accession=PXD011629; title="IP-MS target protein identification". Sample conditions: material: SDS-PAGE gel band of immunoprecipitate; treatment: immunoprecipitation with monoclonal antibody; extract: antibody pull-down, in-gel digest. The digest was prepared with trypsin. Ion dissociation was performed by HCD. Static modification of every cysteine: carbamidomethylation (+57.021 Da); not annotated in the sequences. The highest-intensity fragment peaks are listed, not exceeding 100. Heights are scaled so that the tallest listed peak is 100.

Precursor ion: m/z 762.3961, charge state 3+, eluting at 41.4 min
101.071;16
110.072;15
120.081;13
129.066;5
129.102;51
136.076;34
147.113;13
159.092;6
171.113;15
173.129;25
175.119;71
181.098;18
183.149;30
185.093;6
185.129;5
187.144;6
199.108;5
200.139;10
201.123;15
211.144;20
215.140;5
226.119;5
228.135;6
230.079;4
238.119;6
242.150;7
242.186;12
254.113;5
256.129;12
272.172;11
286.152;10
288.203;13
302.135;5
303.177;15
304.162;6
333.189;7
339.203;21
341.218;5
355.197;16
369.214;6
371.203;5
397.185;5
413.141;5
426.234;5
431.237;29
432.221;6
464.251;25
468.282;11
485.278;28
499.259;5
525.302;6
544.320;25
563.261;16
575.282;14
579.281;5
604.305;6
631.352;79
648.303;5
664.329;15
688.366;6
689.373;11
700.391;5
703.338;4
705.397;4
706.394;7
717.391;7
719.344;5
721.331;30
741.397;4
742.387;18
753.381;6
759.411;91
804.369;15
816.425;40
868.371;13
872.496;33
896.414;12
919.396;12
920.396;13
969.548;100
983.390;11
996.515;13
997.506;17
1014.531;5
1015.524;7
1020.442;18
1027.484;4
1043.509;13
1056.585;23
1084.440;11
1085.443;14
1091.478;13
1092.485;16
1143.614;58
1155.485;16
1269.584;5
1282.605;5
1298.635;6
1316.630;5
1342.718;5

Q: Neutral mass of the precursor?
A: Mass (neutral) 2284.166 Da, computed as (m/z − 1.00728) × 3.

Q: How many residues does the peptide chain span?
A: 20 amino acid residues.

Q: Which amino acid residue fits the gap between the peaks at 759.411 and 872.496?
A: The gap equals 113.085 and corresponds to leucine or isoleucine (L/I), which has a residue mass of 113.084.

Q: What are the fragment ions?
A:
| m/z | ion |
|---|---|
| 175.119 | y1 +R |
| 303.177 | y2 +Q |
| 431.237 | y3 +Q |
| 544.320 | y4 +L |
| 631.352 | y5 +S |
| 759.411 | y6 +Q |
| 872.496 | y7 +L |
| 969.548 | y8 +P |
| 485.278 | y8++ |
| 1056.585 | y9 +S |
| 1143.614 | y10 +S |
| 1043.509 | b9 |
| 286.152 | y2-NH3 |
| 741.397 | y6-H2O |
| 742.387 | y6-NH3 |
| 371.203 | y6-H2O++ |
| 1298.635 | b12-H2O |
| 1015.524 | a9 |
| 339.203 | PLQ internal |
| 426.234 | SPLQ internal |
| 101.071 | Imm-Q |

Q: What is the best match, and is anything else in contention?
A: LRETIDNNSVSSPLQSLQQR (secure)
Apparently also in the isolation window: IPSAVGYQPTLATDM[+15.9949]GTMQER (3+), giving b2 211.144, y2 304.162, b4 369.214, y3 432.221, b5 468.282, b6 525.302, y4 563.261, b7 688.366, y6 721.331, b8 816.425, y7 868.371, y8 983.390, b10 1014.531, y9 1084.440, y10 1155.485